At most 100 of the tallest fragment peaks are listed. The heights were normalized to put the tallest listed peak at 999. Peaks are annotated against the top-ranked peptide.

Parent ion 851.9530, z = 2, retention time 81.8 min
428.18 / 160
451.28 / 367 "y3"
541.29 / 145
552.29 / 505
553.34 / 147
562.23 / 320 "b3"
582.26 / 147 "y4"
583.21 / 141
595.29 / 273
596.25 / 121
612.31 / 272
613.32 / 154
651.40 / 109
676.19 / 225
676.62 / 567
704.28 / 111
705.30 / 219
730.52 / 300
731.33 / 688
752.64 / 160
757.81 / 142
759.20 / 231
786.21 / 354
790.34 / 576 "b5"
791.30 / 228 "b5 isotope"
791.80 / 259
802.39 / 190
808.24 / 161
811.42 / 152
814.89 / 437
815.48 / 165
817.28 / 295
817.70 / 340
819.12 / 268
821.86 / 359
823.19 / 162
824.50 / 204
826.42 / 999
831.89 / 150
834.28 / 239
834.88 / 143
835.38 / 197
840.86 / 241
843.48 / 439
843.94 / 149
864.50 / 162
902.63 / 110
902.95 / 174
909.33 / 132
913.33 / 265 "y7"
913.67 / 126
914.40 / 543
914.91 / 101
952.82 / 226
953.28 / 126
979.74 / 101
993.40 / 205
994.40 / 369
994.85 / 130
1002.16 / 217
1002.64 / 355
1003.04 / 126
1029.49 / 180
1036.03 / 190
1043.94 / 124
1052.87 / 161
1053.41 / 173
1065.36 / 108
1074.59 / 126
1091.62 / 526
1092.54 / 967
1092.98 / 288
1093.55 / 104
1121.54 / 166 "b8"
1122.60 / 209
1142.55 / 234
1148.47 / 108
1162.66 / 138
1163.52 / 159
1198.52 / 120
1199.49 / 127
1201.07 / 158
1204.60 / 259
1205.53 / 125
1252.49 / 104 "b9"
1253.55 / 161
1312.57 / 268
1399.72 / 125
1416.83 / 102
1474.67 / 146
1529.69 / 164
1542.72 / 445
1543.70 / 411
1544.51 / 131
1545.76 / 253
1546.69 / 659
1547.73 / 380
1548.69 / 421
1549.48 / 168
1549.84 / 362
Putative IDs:
- [TMTpro]-SGLIDTTEMYLR 0.90
PTMs: a TMTpro tag on the N-terminus | Molecular formula: C68[13C]7H124N16[15N]2O24S | Calculated monoisotopic mass: 1701.8932 Da | Mass error: -1.0 ppm | Bond coverage: 4 of 11 | Observed mass: 1701.891 Da

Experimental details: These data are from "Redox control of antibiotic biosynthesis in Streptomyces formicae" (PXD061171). The sample was sourced from Streptomyces formicae. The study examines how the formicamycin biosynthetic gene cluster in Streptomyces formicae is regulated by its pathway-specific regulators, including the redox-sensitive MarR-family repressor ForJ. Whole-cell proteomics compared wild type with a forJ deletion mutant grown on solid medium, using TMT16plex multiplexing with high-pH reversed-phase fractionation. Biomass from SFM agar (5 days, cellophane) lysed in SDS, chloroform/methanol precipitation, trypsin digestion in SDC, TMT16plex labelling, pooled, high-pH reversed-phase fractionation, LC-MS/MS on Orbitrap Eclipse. Sample details: material: whole-cell biomass; medium: SFM agar; time: 5 days growth. Cleavage enzyme: trypsin. MS/MS on Orbitrap Eclipse, fragmentation by CID. Fragments were measured at unit resolution, so match them within 0.5 m/z.